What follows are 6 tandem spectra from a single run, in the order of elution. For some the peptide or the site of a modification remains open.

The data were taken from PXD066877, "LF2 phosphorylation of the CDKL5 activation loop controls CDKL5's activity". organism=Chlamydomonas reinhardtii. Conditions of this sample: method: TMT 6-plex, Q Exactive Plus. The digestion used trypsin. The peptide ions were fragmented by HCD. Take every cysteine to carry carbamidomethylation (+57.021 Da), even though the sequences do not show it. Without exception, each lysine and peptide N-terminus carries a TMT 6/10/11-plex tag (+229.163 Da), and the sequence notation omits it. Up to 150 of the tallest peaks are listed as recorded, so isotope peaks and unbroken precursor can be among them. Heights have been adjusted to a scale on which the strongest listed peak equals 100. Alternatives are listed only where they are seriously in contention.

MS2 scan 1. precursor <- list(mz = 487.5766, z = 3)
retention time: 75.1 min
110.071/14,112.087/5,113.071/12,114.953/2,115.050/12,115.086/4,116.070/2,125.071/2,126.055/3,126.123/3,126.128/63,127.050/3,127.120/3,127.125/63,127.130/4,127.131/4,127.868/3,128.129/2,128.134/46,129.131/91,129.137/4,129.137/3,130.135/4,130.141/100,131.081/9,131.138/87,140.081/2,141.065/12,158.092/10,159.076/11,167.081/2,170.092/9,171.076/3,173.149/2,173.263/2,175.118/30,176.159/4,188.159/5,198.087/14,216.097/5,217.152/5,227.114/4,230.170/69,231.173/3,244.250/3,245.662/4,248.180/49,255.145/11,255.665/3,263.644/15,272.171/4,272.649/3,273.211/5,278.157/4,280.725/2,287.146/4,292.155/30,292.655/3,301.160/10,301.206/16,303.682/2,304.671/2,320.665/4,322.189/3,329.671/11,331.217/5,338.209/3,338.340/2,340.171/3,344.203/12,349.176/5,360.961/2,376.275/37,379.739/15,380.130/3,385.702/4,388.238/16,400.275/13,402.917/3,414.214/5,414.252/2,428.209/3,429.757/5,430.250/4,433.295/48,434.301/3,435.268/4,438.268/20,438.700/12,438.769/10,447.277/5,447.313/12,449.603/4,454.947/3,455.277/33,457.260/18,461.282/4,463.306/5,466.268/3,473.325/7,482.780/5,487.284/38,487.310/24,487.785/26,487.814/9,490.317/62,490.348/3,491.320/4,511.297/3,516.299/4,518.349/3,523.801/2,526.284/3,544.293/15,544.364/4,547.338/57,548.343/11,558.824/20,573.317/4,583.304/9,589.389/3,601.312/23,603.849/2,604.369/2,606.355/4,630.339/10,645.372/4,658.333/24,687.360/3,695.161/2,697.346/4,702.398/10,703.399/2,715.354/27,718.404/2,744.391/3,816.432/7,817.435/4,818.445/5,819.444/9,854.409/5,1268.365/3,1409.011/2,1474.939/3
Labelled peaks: y1 +K at 376.275 | y2 +G at 433.295 | y2^2+ at 217.152 | y3 +G at 490.317 | y3^2+ at 245.662 | y4 +G at 547.338 | y8 at 819.444 | b1 +T at 331.217 | b2 +G at 388.238 | y6-H2O^2+ at 344.203 | b3-H3PO4 at 457.260 | b4-H3PO4 at 544.293 | b5-H3PO4 at 601.312 | b6-H3PO4 at 658.333 | b7-H3PO4 at 715.354 | int(GGT-H2O) at 198.087 | int(GGT) at 216.097 | cleaved tag at 230.170 | reporter at 126.123 | reporter at 126.128 | reporter at 127.120 | reporter at 127.125 | reporter at 127.130 | reporter at 127.131 | reporter at 128.129 | reporter at 128.134 | reporter at 129.131 | reporter at 129.137 | reporter at 129.137 | reporter at 130.135 | reporter at 130.141 | reporter at 131.138 | cleaved tag iso1 at 231.173 | y2 iso1 at 434.301 | y3 iso1 at 491.320 | y4 iso1 at 548.343
Candidates:
* TGS[Phospho]SGGGTGGGK (prob. 80%)
* TGSS[Phospho]GGGTGGGK (prob. 20%)

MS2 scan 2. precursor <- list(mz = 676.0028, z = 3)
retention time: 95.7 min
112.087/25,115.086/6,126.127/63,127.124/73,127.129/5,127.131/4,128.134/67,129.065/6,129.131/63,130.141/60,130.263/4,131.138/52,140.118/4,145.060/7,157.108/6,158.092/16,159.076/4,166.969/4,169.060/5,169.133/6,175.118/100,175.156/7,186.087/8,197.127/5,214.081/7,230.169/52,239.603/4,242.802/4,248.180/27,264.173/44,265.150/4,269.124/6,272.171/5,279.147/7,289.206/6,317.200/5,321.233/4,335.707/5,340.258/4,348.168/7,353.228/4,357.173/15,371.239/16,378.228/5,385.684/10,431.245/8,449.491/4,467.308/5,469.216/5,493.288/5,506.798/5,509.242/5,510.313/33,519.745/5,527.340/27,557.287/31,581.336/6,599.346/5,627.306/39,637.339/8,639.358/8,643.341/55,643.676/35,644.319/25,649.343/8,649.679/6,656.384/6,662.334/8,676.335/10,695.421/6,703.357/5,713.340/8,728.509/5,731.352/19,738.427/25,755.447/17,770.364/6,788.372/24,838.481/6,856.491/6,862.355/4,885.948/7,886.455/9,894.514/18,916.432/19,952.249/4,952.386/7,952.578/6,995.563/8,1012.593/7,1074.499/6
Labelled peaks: y1 +R at 175.118 | y4 +PVR at 527.340 | y4^2+ at 264.173 | y5 +E at 656.384 | y6 +V at 755.447 | y6^2+ at 378.228 | y9 +TGV at 1012.593 | y9^2+ at 506.798 | y11^2+ +GQ at 599.346 | b1 +S at 317.200 | b3 +GG at 431.245 | b6 +SGS at 662.334 | y1-H2O at 157.108 | y1-NH3 at 158.092 | y4-NH3 at 510.313 | y5-NH3 at 639.358 | y6-NH3 at 738.427 | y8-NH3 at 894.514 | y9-NH3 at 995.563 | b5-H2O at 557.287 | b6-H2O at 644.319 | b7-H3PO4 at 731.352 | b8-H3PO4 at 788.372 | b9-H3PO4 at 916.432 | b11-H3PO4 at 1074.499 | a1 at 289.206 | parent-H3PO4^3+ at 643.341 | int(GS) at 145.060 | int(TG) at 159.076 | int(PV-CO) at 169.133 | int(GQ) at 186.087 | int(PV) at 197.127 | int(PVR) at 353.228 | imm. R-NH3 at 112.087 | cleaved tag at 230.169 | reporter at 126.127 | reporter at 127.124 | reporter at 127.129 | reporter at 127.131 | reporter at 128.134 | reporter at 129.131 | reporter at 130.141 | reporter at 131.138 | parent-H3PO4^3+ iso1 at 643.676
Candidates:
* SGGSGSS[Phospho]GQTGVVEPVRR (prob. 60%)
* SGGS[Phospho]GSSGQTGVVEPVRR (prob. 25%)
* SGGSGS[Phospho]SGQTGVVEPVRR (prob. 10%)

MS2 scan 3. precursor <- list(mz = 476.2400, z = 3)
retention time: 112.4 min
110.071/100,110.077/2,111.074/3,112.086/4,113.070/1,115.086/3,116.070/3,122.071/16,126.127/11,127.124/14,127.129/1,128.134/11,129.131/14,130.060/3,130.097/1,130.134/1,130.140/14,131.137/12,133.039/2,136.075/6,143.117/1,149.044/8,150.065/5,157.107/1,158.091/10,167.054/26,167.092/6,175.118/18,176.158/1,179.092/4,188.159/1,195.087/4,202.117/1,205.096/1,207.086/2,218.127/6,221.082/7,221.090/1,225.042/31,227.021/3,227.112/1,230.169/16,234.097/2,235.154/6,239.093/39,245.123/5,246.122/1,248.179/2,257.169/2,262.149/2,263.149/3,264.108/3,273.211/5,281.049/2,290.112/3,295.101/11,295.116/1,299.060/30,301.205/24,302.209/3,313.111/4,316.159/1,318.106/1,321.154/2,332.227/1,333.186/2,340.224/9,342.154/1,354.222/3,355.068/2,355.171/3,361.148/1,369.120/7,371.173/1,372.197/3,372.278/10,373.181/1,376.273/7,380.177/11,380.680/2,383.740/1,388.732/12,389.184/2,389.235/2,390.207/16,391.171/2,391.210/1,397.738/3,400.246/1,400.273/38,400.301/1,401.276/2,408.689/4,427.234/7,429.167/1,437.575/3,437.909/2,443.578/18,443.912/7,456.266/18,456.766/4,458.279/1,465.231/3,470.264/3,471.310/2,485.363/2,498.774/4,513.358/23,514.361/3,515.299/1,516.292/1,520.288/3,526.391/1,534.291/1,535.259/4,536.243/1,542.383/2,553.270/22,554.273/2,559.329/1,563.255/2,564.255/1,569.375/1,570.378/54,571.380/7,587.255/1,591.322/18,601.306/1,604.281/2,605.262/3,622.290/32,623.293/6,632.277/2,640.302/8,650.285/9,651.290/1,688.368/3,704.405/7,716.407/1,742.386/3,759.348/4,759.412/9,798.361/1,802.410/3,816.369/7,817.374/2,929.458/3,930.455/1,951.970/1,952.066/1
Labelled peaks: y1 +R at 175.118 | y2 +S at 262.149 | y3 +A at 333.186 | y4 +G at 390.207 | y5 +Y at 553.270 | y7^2+ +HS[Phospho] at 429.167 | b1 +A at 301.205 | b2 +V at 400.273 | b3 +L at 513.358 | b4 +G at 570.378 | b5^2+ +H at 354.222 | y1-H2O at 157.107 | y1-NH3 at 158.091 | y2-NH3 at 245.123 | y3-NH3 at 316.159 | y4-H2O at 372.197 | y4-NH3 at 373.181 | y5-H2O at 535.259 | y5-NH3 at 536.243 | y6-H3PO4 at 622.290 | y7-H3PO4 at 759.348 | y7-H3PO4^2+ at 380.177 | y8-H3PO4 at 816.369 | y8-H3PO4^2+ at 408.689 | y9-H3PO4 at 929.458 | y9-H3PO4^2+ at 465.231 | b6-H3PO4^2+ at 388.732 | b7-H3PO4^2+ at 470.264 | b8-H3PO4^2+ at 498.774 | b9-H3PO4^2+ at 534.291 | a1 at 273.211 | a2 at 372.278 | a3 at 485.363 | a4 at 542.383 | parent-H3PO4^3+ at 443.578 | int(GH-CO) at 167.092 | int(GH) at 195.087 | int(YG) at 221.090 | imm. H at 110.071 | imm. R-NH3 at 112.086 | imm. Y at 136.075 | cleaved tag at 230.169 | reporter at 126.127 | reporter at 127.124 | reporter at 127.129 | reporter at 128.134 | reporter at 129.131 | reporter at 130.134 | reporter at 130.140 | reporter at 131.137 | imm. H iso1 at 111.074 | b1 iso1 at 302.209 | y7-H3PO4^2+ iso1 at 380.680 | b6-H3PO4^2+ iso1 at 389.235 | y4 iso1 at 391.210 | b2 iso1 at 401.276 | parent-H3PO4^3+ iso1 at 443.912 | b3 iso1 at 514.361 | y5 iso1 at 554.273 | b4 iso1 at 571.380 | y6-H3PO4 iso1 at 623.293 | y8-H3PO4 iso1 at 817.374 | y9-H3PO4 iso1 at 930.455
Candidates:
* AVLGHS[Phospho]YGASR (prob. 99%)
Mods: phosphorylation on S6 | Order taken from the database: none

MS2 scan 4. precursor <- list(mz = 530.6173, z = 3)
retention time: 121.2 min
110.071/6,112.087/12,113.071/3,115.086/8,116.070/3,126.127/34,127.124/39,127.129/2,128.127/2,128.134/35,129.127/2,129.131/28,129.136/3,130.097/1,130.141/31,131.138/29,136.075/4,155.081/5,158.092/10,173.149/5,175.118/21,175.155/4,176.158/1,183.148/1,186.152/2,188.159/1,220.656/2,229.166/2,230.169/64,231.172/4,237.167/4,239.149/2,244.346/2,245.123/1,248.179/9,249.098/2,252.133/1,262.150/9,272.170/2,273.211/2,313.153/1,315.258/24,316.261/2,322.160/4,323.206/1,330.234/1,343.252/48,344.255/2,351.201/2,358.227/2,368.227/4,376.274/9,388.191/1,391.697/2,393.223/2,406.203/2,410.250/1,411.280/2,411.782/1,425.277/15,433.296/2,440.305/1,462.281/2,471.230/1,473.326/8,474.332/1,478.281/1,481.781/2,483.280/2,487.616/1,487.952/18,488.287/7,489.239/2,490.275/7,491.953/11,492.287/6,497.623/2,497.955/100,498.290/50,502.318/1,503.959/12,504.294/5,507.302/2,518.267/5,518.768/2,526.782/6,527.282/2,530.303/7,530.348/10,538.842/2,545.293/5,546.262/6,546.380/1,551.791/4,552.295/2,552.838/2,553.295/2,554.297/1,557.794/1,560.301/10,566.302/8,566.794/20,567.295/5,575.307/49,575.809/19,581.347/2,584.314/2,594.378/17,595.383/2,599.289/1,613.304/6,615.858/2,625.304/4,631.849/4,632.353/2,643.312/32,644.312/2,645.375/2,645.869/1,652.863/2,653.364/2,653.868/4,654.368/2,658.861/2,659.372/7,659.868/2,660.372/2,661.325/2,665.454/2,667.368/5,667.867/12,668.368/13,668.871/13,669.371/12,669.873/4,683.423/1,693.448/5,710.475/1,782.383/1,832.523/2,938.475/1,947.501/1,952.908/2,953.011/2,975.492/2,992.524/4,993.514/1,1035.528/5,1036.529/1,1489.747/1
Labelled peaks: y1 +R at 175.118 | y2 +S at 262.150 | b1 +L at 343.252 | b2 +P at 440.305 | b4 +PG at 594.378 | b5 +V at 693.448 | b6^2+ +R at 425.277 | b8^2+ +PG at 502.318 | b9^2+ +T at 552.838 | b10^2+ +G at 581.347 | y1-NH3 at 158.092 | y2-NH3 at 245.123 | y4-H3PO4 at 388.191 | y5-H3PO4 at 489.239 | y6-H3PO4 at 546.262 | y7-H3PO4 at 643.312 | y7-H3PO4^2+ at 322.160 | y11-H3PO4^2+ at 526.782 | y12-H3PO4^2+ at 575.307 | b6-NH3 at 832.523 | b11-H3PO4^2+ at 615.858 | b12-H3PO4^2+ at 659.372 | a1 at 315.258 | a5 at 665.454 | parent-H3PO4^3+ at 497.955 | int(PG) at 155.081 | int(PPG) at 252.133 | int(PPGV) at 351.201 | int(PGVR) at 410.250 | int(PPGVR) at 507.302 | imm. R-NH3 at 112.087 | cleaved tag at 230.169 | reporter at 126.127 | reporter at 127.124 | reporter at 127.129 | reporter at 128.127 | reporter at 128.134 | reporter at 129.127 | reporter at 129.131 | reporter at 129.136 | reporter at 130.141 | reporter at 131.138 | cleaved tag iso1 at 231.172 | a1 iso1 at 316.261 | b1 iso1 at 344.255 | parent-H3PO4^3+ iso1 at 498.290 | y11-H3PO4^2+ iso1 at 527.282 | y12-H3PO4^2+ iso1 at 575.809 | b4 iso1 at 595.383 | y7-H3PO4 iso1 at 644.312 | b12-H3PO4^2+ iso1 at 659.868 | b12-H3PO4^2+ iso2 at 660.372
Candidates:
* LPPGVRPGTGS[Phospho]SR (prob. 90%)
* LPPGVRPGT[Phospho]GSSR (prob. 10%)
Mods: phosphorylation on S11 | Order taken from the database: P3-G4, P7-G8

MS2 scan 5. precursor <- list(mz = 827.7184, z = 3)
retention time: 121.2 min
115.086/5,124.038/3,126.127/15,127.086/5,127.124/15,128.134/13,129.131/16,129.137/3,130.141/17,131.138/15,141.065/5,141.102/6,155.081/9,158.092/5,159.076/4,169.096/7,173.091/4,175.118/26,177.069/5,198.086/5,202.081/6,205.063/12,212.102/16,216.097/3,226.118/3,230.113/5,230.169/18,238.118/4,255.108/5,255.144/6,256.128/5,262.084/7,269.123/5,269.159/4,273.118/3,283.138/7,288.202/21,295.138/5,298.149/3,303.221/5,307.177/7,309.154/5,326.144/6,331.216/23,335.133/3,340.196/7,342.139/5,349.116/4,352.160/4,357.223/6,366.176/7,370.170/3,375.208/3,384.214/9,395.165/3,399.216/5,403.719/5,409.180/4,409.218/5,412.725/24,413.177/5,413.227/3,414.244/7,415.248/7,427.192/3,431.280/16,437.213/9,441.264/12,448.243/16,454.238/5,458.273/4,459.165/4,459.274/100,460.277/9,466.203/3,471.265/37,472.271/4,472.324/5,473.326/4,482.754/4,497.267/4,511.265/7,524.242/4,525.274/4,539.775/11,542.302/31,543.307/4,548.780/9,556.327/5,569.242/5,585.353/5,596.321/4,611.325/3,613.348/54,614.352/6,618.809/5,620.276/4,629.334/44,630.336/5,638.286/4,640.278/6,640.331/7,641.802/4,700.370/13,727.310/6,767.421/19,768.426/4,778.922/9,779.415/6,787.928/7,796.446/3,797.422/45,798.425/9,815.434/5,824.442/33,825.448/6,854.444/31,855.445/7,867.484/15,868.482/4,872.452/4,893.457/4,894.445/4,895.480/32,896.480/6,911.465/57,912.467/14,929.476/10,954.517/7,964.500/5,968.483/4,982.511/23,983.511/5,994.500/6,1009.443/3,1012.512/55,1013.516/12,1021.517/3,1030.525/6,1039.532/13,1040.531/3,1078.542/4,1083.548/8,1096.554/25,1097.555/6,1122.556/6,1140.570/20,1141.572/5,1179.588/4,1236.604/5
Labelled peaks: y1 +R at 175.118 | y2 +L at 288.202 | y5 +GGS[Phospho] at 569.242 | y6 +A at 640.278 | y7 +S at 727.310 | y11 at 1009.443 | b1 +T at 331.216 | b2 +Q at 459.274 | b3 +P at 556.327 | b4 +G at 613.348 | b6 +PG at 767.421 | b7 +G at 824.442 | b8 +A at 895.480 | b9 +S at 982.511 | b10 +G at 1039.532 | b11 +G at 1096.554 | y1-NH3 at 158.092 | y3-H3PO4 at 357.223 | y4-H3PO4 at 414.244 | y5-H3PO4 at 471.265 | y6-H3PO4 at 542.302 | y7-H3PO4 at 629.334 | y8-H3PO4 at 700.370 | y9-H3PO4 at 797.422 | y9-H3PO4^2+ at 399.216 | y10-H3PO4 at 854.444 | y11-H3PO4 at 911.465 | y12-H3PO4 at 1012.512 | y13-H3PO4 at 1083.548 | y14-H3PO4 at 1140.570 | b2-H2O at 441.264 | b4-NH3 at 596.321 | b9-H2O at 964.500 | b10-H2O at 1021.517 | b11-H2O at 1078.542 | b12-CH4SO at 1179.588 | b13-CH4SO at 1236.604 | a1 at 303.221 | a2 at 431.280 | a4 at 585.353 | a7 at 796.446 | a8 at 867.484 | a9 at 954.517 | int(PG-CO) at 127.086 | int(AS-H2O) at 141.065 | int(PA-CO) at 141.102 | int(PG) at 155.081 | int(AS) at 159.076 | int(PA) at 169.096 | int(AT) at 173.091 | int(GM[Oxidation]-CO) at 177.069 | int(GAS-H2O) at 198.086 | int(SGG) at 202.081 | int(GM[Oxidation]) at 205.063 | int(GPG) at 212.102 | int(GAS) at 216.097 | int(QP) at 226.118 | int(GAT) at 230.113 | int(PAS-H2O) at 238.118 | int(PAS) at 256.128 | int(GGM[Oxidation]) at 262.084 | int(GPGG) at 269.123 | int(GGAS) at 273.118 | int(QPG) at 283.138 | int(PGPG) at 309.154 | int(SGGM[Oxidation]) at 349.116 | int(PGPGG) at 366.176 | int(PGGAS) at 370.170 | int(PGGASG) at 427.192 | int(PGPGGA) at 437.213 | cleaved tag at 230.169 | reporter at 126.127 | reporter at 127.124 | reporter at 128.134 | reporter at 129.131 | reporter at 129.137 | reporter at 130.141 | reporter at 131.138 | b2 iso1 at 460.277 | y5-H3PO4 iso1 at 472.271 | y6-H3PO4 iso1 at 543.307 | b4 iso1 at 614.352 | y7-H3PO4 iso1 at 630.336 | b6 iso1 at 768.426 | y9-H3PO4 iso1 at 798.425 | b7 iso1 at 825.448 | y10-H3PO4 iso1 at 855.445 | a8 iso1 at 868.482 | b8 iso1 at 896.480 | y11-H3PO4 iso1 at 912.467 | b9 iso1 at 983.511 | y12-H3PO4 iso1 at 1013.516 | b10 iso1 at 1040.531 | b11 iso1 at 1097.555 | y14-H3PO4 iso1 at 1141.572
Candidates:
* TQPGPGGASGGM[Oxidation]GATGGPASAGGS[Phospho]LR (prob. 99%)
Mods: oxidation on M12 and phosphorylation on S24 | Order taken from the database: P5-G6, M12-T15, G16-A19, G22-S24

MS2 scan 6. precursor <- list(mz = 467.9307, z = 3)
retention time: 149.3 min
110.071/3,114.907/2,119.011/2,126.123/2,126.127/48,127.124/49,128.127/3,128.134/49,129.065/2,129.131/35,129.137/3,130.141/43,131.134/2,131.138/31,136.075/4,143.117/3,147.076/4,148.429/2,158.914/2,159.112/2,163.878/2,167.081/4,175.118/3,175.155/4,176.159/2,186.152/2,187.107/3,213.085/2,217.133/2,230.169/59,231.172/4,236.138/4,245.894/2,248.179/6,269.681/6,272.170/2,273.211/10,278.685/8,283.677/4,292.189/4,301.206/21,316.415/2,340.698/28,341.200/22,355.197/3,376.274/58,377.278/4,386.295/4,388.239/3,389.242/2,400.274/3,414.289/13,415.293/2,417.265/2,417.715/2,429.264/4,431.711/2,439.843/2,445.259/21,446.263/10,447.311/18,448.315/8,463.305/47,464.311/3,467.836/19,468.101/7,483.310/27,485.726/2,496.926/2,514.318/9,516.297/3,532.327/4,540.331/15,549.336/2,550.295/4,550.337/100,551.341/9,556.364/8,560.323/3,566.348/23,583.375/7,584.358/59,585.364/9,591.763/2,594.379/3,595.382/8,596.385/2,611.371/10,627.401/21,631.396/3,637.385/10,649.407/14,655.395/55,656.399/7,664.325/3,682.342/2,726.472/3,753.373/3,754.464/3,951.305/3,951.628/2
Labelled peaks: y1 +K at 376.274 | y2 +S at 463.305 | y3 +S at 550.337 | y4 +V at 649.407 | b1 +A at 301.206 | b2 +L at 414.289 | b5 +S[Phospho]TA at 753.373 | y3-H2O at 532.327 | y4-H2O at 631.396 | b3-H3PO4 at 483.310 | b4-H3PO4 at 584.358 | b4-H2O at 664.325 | b5-H3PO4 at 655.395 | b6-H3PO4 at 754.464 | a1 at 273.211 | a2 at 386.295 | int(VS-CO) at 159.112 | int(VS) at 187.107 | cleaved tag at 230.169 | reporter at 126.123 | reporter at 126.127 | reporter at 127.124 | reporter at 128.127 | reporter at 128.134 | reporter at 129.131 | reporter at 129.137 | reporter at 130.141 | reporter at 131.134 | reporter at 131.138 | cleaved tag iso1 at 231.172 | y1 iso1 at 377.278 | b2 iso1 at 415.293 | y2 iso1 at 464.311 | y3 iso1 at 551.341 | b4-H3PO4 iso1 at 585.364 | b5-H3PO4 iso1 at 656.399
Candidates:
* ALS[Phospho]TAVSSK (prob. 90%)
* ALST[Phospho]AVSSK (prob. 5%)
Mods: phosphorylation on S3 | Order taken from the database: S3-A5